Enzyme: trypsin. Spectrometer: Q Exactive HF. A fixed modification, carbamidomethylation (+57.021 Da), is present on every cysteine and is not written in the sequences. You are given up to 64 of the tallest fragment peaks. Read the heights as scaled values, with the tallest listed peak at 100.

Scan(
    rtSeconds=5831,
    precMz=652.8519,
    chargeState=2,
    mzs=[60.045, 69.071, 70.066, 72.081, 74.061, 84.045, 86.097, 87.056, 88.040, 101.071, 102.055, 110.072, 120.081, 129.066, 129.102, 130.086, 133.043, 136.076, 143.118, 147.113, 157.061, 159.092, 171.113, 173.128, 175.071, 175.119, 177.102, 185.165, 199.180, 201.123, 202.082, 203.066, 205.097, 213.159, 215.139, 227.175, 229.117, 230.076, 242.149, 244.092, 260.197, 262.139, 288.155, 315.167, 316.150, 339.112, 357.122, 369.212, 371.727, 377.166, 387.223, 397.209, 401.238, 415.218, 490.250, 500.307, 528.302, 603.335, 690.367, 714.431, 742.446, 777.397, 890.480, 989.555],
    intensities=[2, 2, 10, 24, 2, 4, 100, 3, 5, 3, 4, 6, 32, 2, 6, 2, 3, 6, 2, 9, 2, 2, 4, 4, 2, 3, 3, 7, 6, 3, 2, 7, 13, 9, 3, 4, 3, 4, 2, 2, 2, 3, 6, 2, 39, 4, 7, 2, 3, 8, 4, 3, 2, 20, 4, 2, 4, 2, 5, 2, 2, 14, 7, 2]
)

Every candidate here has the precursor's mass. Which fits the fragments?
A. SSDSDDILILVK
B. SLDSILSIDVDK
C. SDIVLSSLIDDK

Answer: C
Matched b and y ions per candidate: 2 for A, 5 for B and 13 for C.

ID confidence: 0.99
Annotation: 86.097 is L/I immonium, 316.150 is b3, 72.081 is V immonium, 415.218 is b4, 777.397 is y7, 147.113 is y1, 213.159 is IV internal, 377.166 is y3, 185.165 is IV-CO internal, 890.480 is y8, 203.066 is b2, 129.102 is y1-H2O, 288.155 is a3, 199.180 is LI-CO internal, 88.040 is D immonium, 690.367 is y6, 173.128 is LS-CO internal, 227.175 is LI internal, 490.250 is y4, 528.302 is b5, 387.223 is a4, 262.139 is y2, 201.123 is LS internal, 397.209 is b4-H2O, 229.117 is DI internal, 130.086 is y1-NH3, 401.238 is LSSL internal, 500.307 is a5, 603.335 is y5, 175.071 is a2, 989.555 is y9, 60.045 is a1